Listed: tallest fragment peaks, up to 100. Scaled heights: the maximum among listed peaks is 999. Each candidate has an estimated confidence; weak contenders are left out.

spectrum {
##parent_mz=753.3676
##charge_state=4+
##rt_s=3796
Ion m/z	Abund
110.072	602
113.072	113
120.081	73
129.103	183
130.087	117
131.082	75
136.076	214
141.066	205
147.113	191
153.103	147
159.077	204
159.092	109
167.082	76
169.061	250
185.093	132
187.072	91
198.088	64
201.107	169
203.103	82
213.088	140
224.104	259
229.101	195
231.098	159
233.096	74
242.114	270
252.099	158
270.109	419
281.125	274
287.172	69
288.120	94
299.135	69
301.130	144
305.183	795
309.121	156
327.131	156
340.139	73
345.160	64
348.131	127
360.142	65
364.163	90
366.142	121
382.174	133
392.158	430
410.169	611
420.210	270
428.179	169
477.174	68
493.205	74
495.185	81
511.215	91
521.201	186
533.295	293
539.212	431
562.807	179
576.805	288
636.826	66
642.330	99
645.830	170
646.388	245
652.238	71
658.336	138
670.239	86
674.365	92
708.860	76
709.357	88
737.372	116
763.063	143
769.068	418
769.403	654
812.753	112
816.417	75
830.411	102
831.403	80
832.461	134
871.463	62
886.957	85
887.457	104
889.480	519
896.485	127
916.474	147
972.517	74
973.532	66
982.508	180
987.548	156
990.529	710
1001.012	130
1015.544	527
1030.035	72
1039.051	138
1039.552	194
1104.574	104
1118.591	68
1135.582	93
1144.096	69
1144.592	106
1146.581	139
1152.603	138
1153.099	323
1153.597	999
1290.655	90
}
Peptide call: EGTGTEMPMIGDRVFVHYTGWLLDGTK
Confidence: 0.99
Other possibilities: -
Error: +1.6 ppm; Explained intensity: 57%; Organism: Homo sapiens
Fragment annotation: 147.113 y1, 305.183 y3, 420.210 y4, 533.295 y5, 832.461 y7, 889.480 y8, 990.529 y9, 1153.597 y10, 1290.655 y11, 645.830 y11++, 896.485 y15++, 982.508 y17++, 1039.051 y18++, 1104.574 y19++, 1153.099 y20++, 769.068 y20+++, 812.753 y21+++, 187.072 b2, 288.120 b3, 129.103 y1-H2O, 130.087 y1-NH3, 287.172 y3-H2O, 871.463 y8-H2O, 972.517 y9-H2O, 1135.582 y10-H2O, 636.826 y11-H2O++, 1144.096 y20-H2O++, 1144.592 y20-NH3++, 169.061 b2-H2O, 270.109 b3-H2O, 327.131 b4-H2O, 428.179 b5-H2O, 159.077 a2, 201.107 int(MP-CO), 203.103 int(TE-CO), 213.088 int(TE-H2O), 229.101 int(MP), 231.098 int(TE), 301.130 int(HY), 345.160 int(TGW), 360.142 int(MPM), 110.072 immonium H, 120.081 immonium F, 136.076 immonium Y, 159.092 immonium W, 769.403 y20+++ isotope, 1039.552 y18++ isotope

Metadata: The material is from Homo sapiens. Protease for the digest: trypsin. Note that fragmentation was by HCD.